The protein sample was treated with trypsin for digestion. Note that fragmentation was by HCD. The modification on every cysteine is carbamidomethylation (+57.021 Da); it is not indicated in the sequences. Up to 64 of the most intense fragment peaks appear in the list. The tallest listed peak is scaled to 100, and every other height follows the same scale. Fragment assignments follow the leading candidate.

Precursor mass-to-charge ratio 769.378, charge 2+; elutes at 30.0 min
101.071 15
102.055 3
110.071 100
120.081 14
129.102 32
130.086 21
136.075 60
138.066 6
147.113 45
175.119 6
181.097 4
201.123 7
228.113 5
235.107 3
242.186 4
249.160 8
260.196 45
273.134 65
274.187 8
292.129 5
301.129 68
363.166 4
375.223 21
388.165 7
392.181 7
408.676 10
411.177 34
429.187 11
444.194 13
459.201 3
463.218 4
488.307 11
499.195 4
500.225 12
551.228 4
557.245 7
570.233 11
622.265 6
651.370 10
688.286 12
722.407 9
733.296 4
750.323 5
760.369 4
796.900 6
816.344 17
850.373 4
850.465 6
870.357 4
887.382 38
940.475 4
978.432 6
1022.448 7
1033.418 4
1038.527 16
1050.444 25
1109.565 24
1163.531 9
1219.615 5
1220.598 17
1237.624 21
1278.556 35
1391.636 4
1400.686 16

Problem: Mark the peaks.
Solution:
- 147.11: y1 +K
- 260.20: y2 +I
- 375.22: y3 +D
- 488.31: y4 +I
- 651.37: y5 +Y
- 722.41: y6 +A
- 850.47: y7 +Q
- 1038.53: y9 +GM
- 1109.57: y10 +A
- 1237.62: y11 +Q
- 1400.69: y12 +Y
- 301.13: b2 +HY
- 429.19: b3 +Q
- 500.23: b4 +A
- 557.25: b5 +G
- 688.29: b6 +M
- 816.34: b7 +Q
- 408.68: b7^2
- 887.38: b8 +A
- 444.19: b8^2
- 1050.44: b9 +Y
- 1163.53: b10 +I
- 1278.56: b11 +D
- 1391.64: b12 +I
- 129.10: y1-H2O
- 130.09: y1-NH3
- 242.19: y2-H2O
- 1219.62: y11-H2O
- 1220.60: y11-NH3
- 411.18: b3-H2O
- 870.36: b8-NH3
- 1033.42: b9-NH3
- 273.13: a2
- 1022.45: a9
- 760.37: precursor-H2O^2
- 235.11: int(AY)
- 292.13: int(YQ)
- 363.17: int(YQA)
- 388.17: int(QAGM)
- 392.18: int(YID)
- 463.22: int(AYID)
- 101.07: immonium Q
- 110.07: immonium H
- 136.08: immonium Y

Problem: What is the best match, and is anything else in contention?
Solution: HYQAGMQAYIDIK [high]

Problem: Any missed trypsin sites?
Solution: Zero missed sites.